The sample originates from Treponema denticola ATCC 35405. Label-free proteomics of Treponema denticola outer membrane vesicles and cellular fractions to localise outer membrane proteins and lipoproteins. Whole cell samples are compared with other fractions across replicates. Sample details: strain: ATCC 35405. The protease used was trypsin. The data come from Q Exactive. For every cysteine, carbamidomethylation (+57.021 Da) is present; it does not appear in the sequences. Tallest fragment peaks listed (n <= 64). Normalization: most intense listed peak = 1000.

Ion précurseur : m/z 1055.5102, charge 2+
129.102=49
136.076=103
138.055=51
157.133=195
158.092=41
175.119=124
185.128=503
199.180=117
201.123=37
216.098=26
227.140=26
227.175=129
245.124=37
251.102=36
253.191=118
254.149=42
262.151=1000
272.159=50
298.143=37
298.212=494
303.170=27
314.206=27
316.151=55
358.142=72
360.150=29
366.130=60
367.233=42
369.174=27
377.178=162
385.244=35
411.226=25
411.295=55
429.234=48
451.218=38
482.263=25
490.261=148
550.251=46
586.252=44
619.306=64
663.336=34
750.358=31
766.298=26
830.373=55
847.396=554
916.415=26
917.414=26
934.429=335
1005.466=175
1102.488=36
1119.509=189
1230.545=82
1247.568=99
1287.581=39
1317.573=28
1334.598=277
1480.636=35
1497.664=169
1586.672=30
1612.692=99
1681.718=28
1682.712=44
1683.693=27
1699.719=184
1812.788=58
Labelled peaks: Imm-Y 136.076, a(2) 157.133, y(1)-17 158.092, y(1) 175.119, b(2) 185.128, internal-LI-28 199.180, internal-LS 201.123, internal-SQ 216.098, internal-LI 227.175, y(2)-17 245.124, internal-YS 251.102, y(2) 262.151, b(3) 298.212, internal-ILS 314.206, internal-LSD 316.151, internal-PME 358.142, y(3)-17 360.150, internal-SDY 366.130, y(3) 377.178, b(4) 411.295, internal-ILSD 429.234, y(4) 490.261, internal-PMEID 586.252, y(5) 619.306, y(7)-17 830.373, y(7) 847.396, y(8)-18 916.415, y(8)-18 13C 917.414, y(8) 934.429, y(9) 1005.466, y(10)-17 1102.488, y(10) 1119.509, y(11)-17 1230.545, y(11) 1247.568, y(12)-17 1317.573, y(12) 1334.598, y(13)-17 1480.636, y(13) 1497.664, y(14) 1612.692, y(15)-18 1681.718, y(15)-18 13C 1682.712, y(15) 1699.719
Assignment: ALILSDYSQNASPMEIDSR [firm, 99%]
Chemical formula: C89H144N24O33S | Error: +0.5 ppm | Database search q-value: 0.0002 | Species: Treponema denticola | Observed mass: 2109.006 Da | Residues the ladder does not order: A1-L2, P13-M14